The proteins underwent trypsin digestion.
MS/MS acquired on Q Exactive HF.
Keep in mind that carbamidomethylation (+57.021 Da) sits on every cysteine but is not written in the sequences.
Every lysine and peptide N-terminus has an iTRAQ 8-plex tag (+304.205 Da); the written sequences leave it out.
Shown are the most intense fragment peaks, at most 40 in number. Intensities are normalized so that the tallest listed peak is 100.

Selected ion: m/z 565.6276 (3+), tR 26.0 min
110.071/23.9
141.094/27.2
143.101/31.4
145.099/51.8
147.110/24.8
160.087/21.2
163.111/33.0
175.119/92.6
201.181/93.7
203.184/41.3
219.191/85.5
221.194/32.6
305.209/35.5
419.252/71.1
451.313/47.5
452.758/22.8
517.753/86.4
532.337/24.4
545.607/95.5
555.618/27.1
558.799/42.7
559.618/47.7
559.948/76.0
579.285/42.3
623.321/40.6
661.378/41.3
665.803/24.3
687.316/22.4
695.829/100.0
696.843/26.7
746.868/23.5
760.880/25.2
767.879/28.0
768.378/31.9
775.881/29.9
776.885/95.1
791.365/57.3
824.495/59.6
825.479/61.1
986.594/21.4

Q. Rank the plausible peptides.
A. NLESRPDEFQR (almost certain)

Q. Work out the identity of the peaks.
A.
mz,ion
175.119,y1+
579.285,y4+
791.365,y6+
517.753,y8++
419.252,b1+
532.337,b2+
661.378,b3+
452.758,b5++
558.799,b7++
623.321,b8++
760.880,b10++
559.618,prec-H2O+++
559.948,prec-NH3+++
305.209,whole tag